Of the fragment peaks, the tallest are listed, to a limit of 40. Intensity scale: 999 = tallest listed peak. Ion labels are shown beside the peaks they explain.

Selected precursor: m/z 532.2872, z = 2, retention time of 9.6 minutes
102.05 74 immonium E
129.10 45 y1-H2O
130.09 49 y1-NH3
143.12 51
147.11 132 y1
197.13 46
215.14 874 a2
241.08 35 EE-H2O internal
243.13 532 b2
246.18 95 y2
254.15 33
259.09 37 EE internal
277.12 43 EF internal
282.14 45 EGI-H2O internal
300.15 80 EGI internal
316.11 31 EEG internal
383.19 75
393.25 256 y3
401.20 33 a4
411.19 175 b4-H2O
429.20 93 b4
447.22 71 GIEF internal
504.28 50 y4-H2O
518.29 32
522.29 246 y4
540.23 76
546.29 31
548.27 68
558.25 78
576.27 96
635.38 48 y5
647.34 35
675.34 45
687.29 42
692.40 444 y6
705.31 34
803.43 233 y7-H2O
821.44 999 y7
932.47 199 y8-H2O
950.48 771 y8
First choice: IEEGIEFVK (99%)
Chemical formula: C49H78N10O16
Mass error: +0.1 ppm
Explained intensity: 88%
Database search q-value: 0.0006
Residues whose order the peaks leave open: none

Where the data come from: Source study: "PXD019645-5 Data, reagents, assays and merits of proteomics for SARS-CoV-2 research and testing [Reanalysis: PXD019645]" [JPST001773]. The enzyme used for digestion was trypsin. MS instrument: Orbitrap Fusion Lumos.